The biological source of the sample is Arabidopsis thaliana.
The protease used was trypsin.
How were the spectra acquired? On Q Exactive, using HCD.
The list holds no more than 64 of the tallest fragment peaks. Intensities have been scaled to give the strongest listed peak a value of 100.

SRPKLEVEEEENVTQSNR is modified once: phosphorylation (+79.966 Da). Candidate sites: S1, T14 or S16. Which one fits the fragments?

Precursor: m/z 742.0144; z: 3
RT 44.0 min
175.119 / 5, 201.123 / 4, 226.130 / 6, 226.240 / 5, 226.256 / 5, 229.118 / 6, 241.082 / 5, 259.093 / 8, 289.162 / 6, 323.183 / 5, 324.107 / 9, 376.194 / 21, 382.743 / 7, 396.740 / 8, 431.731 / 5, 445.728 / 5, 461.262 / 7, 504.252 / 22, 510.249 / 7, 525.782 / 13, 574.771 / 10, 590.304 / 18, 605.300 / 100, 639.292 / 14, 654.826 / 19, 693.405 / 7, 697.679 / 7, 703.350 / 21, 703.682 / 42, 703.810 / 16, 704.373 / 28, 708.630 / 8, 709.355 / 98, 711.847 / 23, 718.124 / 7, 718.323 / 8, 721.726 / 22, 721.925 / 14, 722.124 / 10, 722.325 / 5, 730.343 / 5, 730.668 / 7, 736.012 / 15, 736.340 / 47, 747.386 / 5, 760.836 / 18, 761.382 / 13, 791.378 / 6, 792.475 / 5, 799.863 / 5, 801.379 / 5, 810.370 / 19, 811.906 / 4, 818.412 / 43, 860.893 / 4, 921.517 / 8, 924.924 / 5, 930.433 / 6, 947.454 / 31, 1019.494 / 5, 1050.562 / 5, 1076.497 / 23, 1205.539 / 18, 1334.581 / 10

The ion evidence from y5 at 605.300, y7 at 818.412 and y8 at 947.454 matches a modified S1 and not a modification on T14. A modification at S1 accounts for y5 at 605.300, y7 at 818.412 and y8 at 947.454, whereas one at S16 does not. The modification is located at S1, i.e. S[Phospho]RPKLEVEEEENVTQSNR.

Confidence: very high
Peak assignments:
y5: 605.300
precursor-98^3: 709.355
precursor-17^3: 736.340
y7: 818.412
y8: 947.454
y6: 704.373
b12-98^2: 711.847
y9: 1076.497
y4: 504.252
y3: 376.194
b13^2: 810.370
b11-98^2: 654.826
b12^2: 760.836
b10-98^2: 590.304
y10: 1205.539
b11^2: 703.810
precursor-18^3: 736.012
b10^2: 639.292
b13-98^2: 761.382
b9-98^2: 525.782
b9^2: 574.771
y11: 1334.581
b2: 324.107
b7-98^2: 396.740
b8-98: 921.517
internal EE: 259.093
b8-98^2: 461.262
b6-98: 693.405
b8^2: 510.249
b2-98: 226.130
b6: 791.378
y8-17: 930.433
y2: 289.162
internal EV: 229.118
internal EE-18: 241.082
y7-17: 801.379
b7-98: 792.475
y1: 175.119
b15^2: 924.924
b3-98: 323.183
b9-98: 1050.562
b8: 1019.494
b7^2: 445.728
internal VT: 201.123
b14^2: 860.893
b14-98^2: 811.906